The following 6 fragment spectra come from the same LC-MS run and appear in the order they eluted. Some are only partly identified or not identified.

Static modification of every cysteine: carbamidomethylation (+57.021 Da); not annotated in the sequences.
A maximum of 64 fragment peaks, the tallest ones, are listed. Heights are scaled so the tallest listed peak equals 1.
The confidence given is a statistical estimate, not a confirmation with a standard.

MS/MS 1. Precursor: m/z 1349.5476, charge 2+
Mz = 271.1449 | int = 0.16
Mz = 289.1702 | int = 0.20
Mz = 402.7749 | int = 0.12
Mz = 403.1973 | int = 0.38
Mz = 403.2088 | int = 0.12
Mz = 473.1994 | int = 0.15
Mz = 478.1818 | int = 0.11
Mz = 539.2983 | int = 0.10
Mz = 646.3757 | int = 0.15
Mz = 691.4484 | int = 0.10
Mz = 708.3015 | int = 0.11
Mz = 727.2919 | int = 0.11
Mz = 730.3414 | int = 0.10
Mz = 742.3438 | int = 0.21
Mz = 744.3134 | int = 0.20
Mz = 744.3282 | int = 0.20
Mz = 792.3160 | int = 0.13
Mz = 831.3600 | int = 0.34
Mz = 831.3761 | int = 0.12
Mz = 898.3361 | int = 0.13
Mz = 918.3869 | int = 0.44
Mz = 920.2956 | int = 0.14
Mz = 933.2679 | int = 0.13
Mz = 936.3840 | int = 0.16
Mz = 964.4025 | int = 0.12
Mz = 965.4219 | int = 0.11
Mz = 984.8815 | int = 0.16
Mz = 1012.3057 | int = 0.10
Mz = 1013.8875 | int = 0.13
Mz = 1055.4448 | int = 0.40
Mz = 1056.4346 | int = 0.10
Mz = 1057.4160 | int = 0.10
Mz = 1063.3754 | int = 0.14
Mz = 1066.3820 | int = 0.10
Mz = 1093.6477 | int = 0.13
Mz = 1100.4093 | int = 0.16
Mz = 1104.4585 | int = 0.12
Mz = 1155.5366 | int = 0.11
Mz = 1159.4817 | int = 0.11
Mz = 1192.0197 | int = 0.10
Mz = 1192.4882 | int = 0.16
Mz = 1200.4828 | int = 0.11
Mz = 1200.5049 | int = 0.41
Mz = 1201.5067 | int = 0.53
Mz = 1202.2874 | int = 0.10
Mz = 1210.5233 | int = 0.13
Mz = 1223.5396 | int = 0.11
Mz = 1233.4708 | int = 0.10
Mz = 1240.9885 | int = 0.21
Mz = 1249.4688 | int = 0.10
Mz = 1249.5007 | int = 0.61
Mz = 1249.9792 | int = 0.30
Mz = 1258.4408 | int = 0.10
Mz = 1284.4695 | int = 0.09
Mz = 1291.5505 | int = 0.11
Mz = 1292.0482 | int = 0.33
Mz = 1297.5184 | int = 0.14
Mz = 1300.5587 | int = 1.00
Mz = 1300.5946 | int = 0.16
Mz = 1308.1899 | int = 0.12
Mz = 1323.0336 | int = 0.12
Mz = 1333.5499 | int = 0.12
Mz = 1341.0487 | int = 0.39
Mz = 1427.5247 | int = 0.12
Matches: {"SIPNSSSGPYGSQDS[+79.9663]VHSSPEDGGGGR": "high, 85%", "SIPNSSSGPYGS[+79.9663]QDSVHSSPEDGGGGR": "very low, 5%"}
The site of the modification is ambiguous.
Assigned peaks under the best match: 403.2088 = y5, 744.3282 = y8, 831.3600 = y9, 918.3869 = y10, 1055.4448 = y11, 984.8815 = y19 2+, 1249.5007 = y25 2+, 730.3414 = b8, 727.2919 = y8-NH3, 1223.5396 = y13-H3PO4, 964.4025 = y20-H3PO4 2+, 1200.5049 = y25-H3PO4 2+, 1240.9885 = y25-NH3 2+, 1297.5184 = y26-NH3 2+, 1300.5587 = precursor-H3PO4 2+, 1341.0487 = precursor-NH3 2+, 473.1994 = int PNSSS

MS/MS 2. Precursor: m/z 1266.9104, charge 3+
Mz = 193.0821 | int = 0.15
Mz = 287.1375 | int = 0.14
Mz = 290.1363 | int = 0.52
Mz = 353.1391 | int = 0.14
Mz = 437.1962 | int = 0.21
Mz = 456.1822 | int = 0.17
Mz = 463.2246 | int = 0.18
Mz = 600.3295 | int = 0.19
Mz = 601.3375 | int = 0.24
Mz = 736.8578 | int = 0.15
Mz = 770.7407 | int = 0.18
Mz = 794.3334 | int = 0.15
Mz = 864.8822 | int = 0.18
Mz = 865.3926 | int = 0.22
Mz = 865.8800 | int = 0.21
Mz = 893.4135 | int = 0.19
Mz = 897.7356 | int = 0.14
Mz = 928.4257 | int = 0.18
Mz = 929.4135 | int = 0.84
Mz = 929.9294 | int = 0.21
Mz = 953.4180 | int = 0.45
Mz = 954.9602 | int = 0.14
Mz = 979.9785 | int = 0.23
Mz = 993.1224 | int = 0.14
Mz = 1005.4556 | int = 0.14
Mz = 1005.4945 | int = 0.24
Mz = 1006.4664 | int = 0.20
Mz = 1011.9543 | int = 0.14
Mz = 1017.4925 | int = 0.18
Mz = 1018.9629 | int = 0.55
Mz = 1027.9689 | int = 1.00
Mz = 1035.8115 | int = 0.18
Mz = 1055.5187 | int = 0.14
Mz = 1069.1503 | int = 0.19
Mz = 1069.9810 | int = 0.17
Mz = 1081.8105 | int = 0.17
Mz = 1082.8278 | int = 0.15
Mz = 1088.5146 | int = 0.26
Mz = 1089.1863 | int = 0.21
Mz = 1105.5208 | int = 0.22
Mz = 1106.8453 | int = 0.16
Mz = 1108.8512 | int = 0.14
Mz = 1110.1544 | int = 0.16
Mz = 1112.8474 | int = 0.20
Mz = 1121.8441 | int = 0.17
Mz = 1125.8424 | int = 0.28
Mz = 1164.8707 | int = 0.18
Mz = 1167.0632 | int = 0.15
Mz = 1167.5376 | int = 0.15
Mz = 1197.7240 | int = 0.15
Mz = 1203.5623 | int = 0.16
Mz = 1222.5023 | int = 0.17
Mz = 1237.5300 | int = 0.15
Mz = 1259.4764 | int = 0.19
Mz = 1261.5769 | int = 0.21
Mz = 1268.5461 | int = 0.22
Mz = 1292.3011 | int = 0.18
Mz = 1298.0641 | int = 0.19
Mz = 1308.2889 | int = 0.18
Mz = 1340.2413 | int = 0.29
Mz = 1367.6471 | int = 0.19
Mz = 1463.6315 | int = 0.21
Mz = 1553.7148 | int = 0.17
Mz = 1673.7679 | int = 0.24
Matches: {"VEHPN[+0.9840]GTGVLGPHSPPAQPT[+79.9663]PGPPDNTLQETGTFPSS": "low, 50%", "VEHPNGTGVLGPHS[+79.9663]PPAQPTPGPPDNTLQETGTFPSS with an M+1 precursor": "very low, 5%"}
Assigned peaks under the best match: 193.0821 = y2, 290.1363 = y3, 437.1962 = y4, 953.4180 = y9, 1167.5376 = y11, 463.2246 = b4, 1005.4945 = b10, 1027.9689 = b20 2+, 1018.9629 = b20-H2O 2+

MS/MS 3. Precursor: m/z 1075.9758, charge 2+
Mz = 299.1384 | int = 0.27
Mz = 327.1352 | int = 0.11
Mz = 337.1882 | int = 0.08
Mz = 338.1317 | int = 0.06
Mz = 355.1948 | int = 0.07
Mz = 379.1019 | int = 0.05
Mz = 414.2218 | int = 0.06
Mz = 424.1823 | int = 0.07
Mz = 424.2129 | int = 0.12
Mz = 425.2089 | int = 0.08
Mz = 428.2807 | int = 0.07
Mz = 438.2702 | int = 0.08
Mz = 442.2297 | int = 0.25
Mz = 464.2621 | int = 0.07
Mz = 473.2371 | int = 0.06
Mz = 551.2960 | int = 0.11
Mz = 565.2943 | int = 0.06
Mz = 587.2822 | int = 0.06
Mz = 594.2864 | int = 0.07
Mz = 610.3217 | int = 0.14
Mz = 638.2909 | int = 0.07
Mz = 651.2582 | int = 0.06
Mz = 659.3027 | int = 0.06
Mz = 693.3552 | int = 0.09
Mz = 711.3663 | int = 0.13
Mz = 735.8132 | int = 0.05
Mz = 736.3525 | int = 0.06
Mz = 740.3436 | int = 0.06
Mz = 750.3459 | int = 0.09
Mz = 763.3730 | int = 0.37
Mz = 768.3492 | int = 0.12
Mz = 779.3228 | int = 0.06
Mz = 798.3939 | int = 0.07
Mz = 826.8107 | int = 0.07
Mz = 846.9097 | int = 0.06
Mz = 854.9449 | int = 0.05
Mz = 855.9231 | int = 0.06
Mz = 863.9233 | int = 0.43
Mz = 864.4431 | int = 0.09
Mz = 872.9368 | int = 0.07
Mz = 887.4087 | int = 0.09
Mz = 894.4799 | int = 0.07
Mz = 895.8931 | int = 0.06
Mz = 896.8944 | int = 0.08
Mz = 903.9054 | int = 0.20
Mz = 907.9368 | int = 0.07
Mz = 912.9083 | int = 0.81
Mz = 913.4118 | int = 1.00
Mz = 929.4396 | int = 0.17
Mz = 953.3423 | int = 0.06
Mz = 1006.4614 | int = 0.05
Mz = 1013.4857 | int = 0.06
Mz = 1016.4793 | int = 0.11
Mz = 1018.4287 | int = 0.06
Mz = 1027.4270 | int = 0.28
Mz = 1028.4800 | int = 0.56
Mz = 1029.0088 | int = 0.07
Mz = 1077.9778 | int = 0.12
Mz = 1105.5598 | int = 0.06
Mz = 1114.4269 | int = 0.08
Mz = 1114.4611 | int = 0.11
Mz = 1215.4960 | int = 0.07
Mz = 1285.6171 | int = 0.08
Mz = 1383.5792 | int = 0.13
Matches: {"YYPGLSSPATSPS[+79.9663]PDSAAFR": "very high, 98%"}
Assigned peaks: 464.2621 = y4, 551.2960 = y5, 763.3730 = y7, 1027.4270 = y9, 1114.4611 = y10, 1215.4960 = y11, 1383.5792 = y13, 735.8132 = y14 2+, 779.3228 = y15 2+, 912.9083 = y18 2+, 327.1352 = b2, 424.1823 = b3, 594.2864 = b5, 768.3492 = b7, 929.4396 = y9-H3PO4, 1016.4793 = y10-H3PO4, 1285.6171 = y13-H3PO4, 863.9233 = y18-H3PO4 2+, 903.9054 = y18-H2O 2+, 750.3459 = b7-H2O, 299.1384 = a2, 355.1948 = int PGLS, 442.2297 = int PGLSS, 913.4118 = y18 2+ isotope

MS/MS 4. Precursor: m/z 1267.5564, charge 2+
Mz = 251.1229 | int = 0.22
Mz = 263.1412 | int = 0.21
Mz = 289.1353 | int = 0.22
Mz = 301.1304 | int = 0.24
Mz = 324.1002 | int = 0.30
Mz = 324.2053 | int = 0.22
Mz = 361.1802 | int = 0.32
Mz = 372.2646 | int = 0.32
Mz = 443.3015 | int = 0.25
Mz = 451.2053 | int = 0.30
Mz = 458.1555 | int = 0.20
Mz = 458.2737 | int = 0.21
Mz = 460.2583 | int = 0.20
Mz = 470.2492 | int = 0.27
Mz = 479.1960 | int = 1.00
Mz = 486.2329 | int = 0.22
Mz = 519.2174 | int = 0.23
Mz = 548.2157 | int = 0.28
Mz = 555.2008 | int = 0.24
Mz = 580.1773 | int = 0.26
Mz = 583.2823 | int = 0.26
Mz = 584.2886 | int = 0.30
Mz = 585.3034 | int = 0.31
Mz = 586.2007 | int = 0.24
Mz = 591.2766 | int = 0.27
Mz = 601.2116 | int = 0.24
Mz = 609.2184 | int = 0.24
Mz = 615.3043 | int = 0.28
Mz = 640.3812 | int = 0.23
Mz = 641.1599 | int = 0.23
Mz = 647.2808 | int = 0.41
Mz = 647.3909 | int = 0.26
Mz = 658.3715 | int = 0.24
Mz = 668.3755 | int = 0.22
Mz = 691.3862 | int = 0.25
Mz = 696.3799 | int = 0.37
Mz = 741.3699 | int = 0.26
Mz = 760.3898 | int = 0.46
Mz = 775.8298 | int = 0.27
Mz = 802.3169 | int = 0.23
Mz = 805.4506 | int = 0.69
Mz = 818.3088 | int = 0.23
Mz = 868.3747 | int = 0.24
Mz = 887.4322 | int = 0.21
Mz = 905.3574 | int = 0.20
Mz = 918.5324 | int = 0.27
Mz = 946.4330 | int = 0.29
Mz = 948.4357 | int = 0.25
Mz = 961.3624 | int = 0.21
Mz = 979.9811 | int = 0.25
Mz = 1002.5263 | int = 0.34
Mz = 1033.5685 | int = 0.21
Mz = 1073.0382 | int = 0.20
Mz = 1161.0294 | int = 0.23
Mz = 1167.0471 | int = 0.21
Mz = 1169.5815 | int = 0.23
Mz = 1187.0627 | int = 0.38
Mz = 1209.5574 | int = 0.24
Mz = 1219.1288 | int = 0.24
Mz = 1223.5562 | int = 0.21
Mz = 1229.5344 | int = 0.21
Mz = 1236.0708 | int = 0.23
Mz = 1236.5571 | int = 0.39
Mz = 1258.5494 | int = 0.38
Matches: {"SPM[+15.9949]FPALGEASS[+79.9663]DDDLFQSAKPK": "low, 45%", "SPM[+15.9949]FPALGEAS[+79.9663]SDDDLFQSAKPK": "very low, 25%"}
The site of the modification is ambiguous.
Assigned peaks under the best match: 372.2646 = y3, 443.3015 = y4, 805.4506 = y7, 918.5324 = y8, 1033.5685 = y9, 479.1960 = b4, 647.2808 = b6, 946.4330 = b9, 640.3812 = y6-H2O, 1258.5494 = precursor-H2O 2+

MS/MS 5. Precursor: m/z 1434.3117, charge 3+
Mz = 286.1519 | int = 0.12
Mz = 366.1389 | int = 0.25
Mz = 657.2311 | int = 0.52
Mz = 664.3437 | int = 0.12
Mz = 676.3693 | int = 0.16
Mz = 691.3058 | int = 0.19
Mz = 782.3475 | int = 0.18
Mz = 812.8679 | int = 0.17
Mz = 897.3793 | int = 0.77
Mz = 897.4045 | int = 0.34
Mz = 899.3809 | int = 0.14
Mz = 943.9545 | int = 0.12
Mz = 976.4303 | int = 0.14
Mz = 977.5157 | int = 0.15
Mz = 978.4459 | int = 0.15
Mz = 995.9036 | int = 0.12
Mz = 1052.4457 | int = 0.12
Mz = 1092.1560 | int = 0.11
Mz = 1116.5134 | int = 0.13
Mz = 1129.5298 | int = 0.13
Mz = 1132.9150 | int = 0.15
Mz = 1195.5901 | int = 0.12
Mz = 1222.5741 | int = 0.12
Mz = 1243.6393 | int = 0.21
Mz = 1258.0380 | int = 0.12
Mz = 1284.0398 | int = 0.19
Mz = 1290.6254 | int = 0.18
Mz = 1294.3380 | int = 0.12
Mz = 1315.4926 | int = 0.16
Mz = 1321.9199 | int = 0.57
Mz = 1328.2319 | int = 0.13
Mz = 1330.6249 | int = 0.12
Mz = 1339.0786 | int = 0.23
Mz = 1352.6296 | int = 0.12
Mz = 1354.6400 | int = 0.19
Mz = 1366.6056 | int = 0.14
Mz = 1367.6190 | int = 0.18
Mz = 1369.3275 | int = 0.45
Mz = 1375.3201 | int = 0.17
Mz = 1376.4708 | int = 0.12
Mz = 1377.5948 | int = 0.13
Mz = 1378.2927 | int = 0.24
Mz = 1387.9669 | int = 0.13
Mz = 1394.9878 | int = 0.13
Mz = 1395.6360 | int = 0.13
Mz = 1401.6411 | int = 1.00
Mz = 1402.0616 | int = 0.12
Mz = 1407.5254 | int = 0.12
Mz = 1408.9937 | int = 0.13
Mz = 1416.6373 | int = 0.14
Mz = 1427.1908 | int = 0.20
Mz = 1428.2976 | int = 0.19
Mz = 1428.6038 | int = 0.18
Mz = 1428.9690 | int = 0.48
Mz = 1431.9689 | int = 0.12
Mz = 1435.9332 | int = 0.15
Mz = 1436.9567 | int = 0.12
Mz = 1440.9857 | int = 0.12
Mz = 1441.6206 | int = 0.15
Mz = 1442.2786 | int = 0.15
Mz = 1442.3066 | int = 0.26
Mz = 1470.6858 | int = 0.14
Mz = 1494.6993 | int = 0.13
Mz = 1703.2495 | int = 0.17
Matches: not identified

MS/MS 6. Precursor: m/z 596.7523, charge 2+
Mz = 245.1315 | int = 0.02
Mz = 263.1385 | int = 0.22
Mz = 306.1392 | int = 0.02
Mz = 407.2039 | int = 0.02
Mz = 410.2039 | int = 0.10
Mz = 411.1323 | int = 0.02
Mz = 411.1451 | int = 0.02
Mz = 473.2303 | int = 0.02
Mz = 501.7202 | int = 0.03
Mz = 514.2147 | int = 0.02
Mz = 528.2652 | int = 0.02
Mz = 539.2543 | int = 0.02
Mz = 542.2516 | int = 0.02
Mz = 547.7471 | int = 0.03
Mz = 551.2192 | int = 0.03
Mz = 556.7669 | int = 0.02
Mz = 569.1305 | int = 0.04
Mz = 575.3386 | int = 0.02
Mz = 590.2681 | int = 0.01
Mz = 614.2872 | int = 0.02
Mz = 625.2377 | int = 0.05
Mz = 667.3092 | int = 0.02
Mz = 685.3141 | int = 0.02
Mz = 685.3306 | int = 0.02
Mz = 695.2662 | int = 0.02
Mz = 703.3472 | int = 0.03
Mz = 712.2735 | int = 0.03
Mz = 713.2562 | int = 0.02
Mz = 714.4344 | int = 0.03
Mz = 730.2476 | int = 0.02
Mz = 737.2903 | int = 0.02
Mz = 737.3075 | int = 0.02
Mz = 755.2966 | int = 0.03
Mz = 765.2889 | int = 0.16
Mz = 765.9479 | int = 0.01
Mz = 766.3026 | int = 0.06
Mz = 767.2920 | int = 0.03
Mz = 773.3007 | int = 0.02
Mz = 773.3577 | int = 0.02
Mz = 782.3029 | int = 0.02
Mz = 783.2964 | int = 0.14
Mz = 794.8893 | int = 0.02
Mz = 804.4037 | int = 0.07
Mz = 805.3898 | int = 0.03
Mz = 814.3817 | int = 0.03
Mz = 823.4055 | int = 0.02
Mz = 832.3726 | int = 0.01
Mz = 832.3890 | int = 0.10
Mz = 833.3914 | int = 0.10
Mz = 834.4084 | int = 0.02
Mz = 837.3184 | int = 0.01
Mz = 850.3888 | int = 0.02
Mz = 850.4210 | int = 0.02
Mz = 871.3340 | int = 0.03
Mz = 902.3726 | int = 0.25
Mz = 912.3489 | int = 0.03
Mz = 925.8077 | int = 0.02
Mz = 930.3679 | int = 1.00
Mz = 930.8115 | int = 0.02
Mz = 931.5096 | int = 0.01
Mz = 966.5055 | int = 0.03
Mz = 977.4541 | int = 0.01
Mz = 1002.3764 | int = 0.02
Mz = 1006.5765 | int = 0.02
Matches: {"SRS[+79.9663]VDSAFPF": "moderate, 70%", "S[+79.9663]RSVDSAFPF": "very low, 30%"}
The site of the modification is ambiguous.
Assigned peaks under the best match: 263.1385 = y2, 410.2039 = y3, 411.1451 = b3, 625.2377 = b5, 712.2735 = b6, 783.2964 = b7, 930.3679 = b8, 514.2147 = b9 2+, 614.2872 = b6-H3PO4, 685.3306 = b7-H3PO4, 765.2889 = b7-H2O, 832.3890 = b8-H3PO4, 912.3489 = b8-H2O, 902.3726 = a8, 833.3914 = b8-H3PO4 isotope

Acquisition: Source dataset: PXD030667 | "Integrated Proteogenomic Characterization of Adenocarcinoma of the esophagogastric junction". Sample from Homo sapiens. Peptides were produced with trypsin as the protease. MS/MS acquired on autoflex.